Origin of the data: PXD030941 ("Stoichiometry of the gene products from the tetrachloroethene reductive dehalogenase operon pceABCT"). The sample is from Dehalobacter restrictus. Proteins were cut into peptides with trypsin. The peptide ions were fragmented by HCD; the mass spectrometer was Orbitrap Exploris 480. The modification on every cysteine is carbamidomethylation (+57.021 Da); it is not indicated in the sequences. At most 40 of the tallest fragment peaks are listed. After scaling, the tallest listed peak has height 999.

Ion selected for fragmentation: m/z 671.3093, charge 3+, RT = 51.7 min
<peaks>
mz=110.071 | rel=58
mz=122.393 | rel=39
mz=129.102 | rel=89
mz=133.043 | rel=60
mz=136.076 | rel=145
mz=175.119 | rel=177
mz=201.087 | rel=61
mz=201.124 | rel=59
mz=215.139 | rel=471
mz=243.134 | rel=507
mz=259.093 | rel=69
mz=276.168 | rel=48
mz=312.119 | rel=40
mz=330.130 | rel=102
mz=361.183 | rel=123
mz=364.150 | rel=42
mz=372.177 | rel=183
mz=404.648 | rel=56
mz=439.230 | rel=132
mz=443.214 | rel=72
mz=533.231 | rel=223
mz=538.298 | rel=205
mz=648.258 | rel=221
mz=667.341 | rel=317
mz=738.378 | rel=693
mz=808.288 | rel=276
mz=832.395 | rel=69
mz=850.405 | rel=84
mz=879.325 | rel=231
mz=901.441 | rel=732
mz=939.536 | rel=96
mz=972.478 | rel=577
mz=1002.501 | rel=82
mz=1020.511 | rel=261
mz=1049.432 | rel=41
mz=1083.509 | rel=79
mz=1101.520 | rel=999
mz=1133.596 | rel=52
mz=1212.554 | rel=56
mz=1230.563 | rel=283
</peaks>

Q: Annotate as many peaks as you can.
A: 175.119 y1, 361.183 y3, 533.231 y5, 648.258 y6, 808.288 y7, 404.648 y7++, 879.325 y8, 1049.432 y10, 850.405 b8, 1020.511 b10, 1133.596 b11, 832.395 b8-H2O, 1002.501 b10-H2O, 201.124 a2, 110.071 Imm-H, 133.043 Imm-C(cam)

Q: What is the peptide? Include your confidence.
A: EVLQHGADLGLACDGDADR (confidence 0.98)

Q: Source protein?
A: Phosphoglucosamine mutase (glmM, A0A857DJG1), residues 225 to 243.

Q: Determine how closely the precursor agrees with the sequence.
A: We calculate m/z 671.3094, so the error is -0.2 ppm.

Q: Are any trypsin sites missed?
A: None were missed.

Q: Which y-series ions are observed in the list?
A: y1, y3, y5, y6, y7, y8 and y10.